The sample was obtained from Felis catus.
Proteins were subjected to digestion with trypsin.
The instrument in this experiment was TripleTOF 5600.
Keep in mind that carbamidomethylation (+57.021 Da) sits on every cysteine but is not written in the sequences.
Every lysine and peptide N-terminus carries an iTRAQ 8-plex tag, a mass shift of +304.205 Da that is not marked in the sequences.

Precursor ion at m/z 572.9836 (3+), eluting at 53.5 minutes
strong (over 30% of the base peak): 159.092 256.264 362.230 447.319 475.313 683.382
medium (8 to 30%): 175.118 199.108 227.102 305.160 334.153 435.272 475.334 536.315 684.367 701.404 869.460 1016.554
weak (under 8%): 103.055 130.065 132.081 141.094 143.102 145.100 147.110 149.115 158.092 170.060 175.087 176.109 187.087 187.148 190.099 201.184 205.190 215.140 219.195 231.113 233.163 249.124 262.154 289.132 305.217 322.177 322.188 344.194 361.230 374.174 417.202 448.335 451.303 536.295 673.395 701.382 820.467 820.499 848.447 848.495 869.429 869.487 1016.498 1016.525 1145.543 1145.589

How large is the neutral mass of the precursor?
1715.929 Da, the result of (m/z minus 1.00728) times 3.

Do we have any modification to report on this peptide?
No modification to report.

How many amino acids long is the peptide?
Its length is 11 residues.

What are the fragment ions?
{"y1-NH3": 158.092, "W immonium": 159.092, "y1": 175.118, "int(PE-CO)": 199.108, "int(PE)": 227.102, "int(FT-H2O)": 231.113, "int(FT)": 249.124, "y2-NH3": 305.160, "y2": 322.188, "int(FW)": 334.153, "b1": 362.230, "y3": 435.272, "a2": 447.319, "b2": 475.313, "y4": 536.315, "y5": 683.382, "b4": 701.404, "y6": 869.460, "y7": 1016.525, "b6-H2O": 1016.554, "y8": 1145.589}

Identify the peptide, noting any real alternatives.
GIPEFWFTIFR
Posterior probability: 0.99
Alternative assignments: none

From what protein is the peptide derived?
Nucleosome assembly protein 1 like 4 (NAP1L4, A0ABI7W9H2), residues 158 to 168.

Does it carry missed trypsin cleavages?
No, none.

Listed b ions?
b1, b2 and b4.